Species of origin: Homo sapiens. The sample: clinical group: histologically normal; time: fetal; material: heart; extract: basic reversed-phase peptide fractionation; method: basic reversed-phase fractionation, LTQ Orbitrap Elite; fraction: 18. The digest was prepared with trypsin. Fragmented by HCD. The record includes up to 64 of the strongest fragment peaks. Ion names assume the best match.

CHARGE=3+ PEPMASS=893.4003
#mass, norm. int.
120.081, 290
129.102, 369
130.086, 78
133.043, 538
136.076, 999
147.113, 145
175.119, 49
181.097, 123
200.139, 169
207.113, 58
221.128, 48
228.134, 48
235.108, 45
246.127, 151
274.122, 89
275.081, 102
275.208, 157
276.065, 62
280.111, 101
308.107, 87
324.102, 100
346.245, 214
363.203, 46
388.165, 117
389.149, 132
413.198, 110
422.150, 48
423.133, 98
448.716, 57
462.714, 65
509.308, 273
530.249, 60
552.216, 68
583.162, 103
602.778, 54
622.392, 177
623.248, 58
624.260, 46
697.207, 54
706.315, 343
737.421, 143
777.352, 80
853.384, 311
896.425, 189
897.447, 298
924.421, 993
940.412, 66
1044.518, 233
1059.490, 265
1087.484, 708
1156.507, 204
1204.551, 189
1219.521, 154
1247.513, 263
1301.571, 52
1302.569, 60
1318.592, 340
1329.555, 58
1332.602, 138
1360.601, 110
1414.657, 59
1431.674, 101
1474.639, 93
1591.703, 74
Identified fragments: 147.113 [y1]; 275.208 [y2]; 346.245 [y3]; 509.308 [y4]; 622.392 [y5]; 737.421 [y6]; 897.447 [y7]; 1044.518 [y8]; 1204.551 [y9]; 602.778 [y9 2+]; 1318.592 [y10]; 1431.674 [y11]; 1591.703 [y12]; 706.315 [b6]; 853.384 [b7]; 924.421 [b8]; 462.714 [b8 2+]; 1087.484 [b9]; 1247.513 [b10]; 624.260 [b10 2+]; 1360.601 [b11]; 1474.639 [b12]; 129.102 [y1-H2O]; 130.086 [y1-NH3]; 1301.571 [y10-NH3]; 1414.657 [y11-NH3]; 221.128 [a2]; 896.425 [a8]; 1059.490 [a9]; 1219.521 [a10]; 1332.602 [a11]; 200.139 [int AK]; 207.113 [int AY-CO]; 228.134 [int LN]; 235.108 [int AY]; 246.127 [int C[Carbamidomethyl]L-CO]; 274.122 [int C[Carbamidomethyl]L]; 275.081 [int NC[Carbamidomethyl]]; 276.065 [int C[Carbamidomethyl]D]; 280.111 [int C[Carbamidomethyl]F-CO]; 308.107 [int C[Carbamidomethyl]F]; 324.102 [int YC[Carbamidomethyl]]; 363.203 [int YAK]; 388.165 [int C[Carbamidomethyl]LN]; 389.149 [int C[Carbamidomethyl]DL]; 422.150 [int NC[Carbamidomethyl]F]; 423.133 [int FC[Carbamidomethyl]D]; 552.216 [int C[Carbamidomethyl]DLY]; 583.162 [int C[Carbamidomethyl]FC[Carbamidomethyl]D]; 120.081 [imm F]; 133.043 [imm C(cam)]; 136.076 [imm Y]; 1302.569 [y10-NH3 iso1]
Hits: {"FTARDDFAYC[Carbamidomethyl]LNC[Carbamidomethyl]FC[Carbamidomethyl]DLYAKK": 0.99}
Mods: carbamidomethylation on C10, carbamidomethylation on C13 and carbamidomethylation on C15 | Chemical formula: C119H172N30O35S3 | Share of listed intensity explained: 92% | Bond coverage: 15 of 20 | Residues whose order the peaks leave open: F1-D6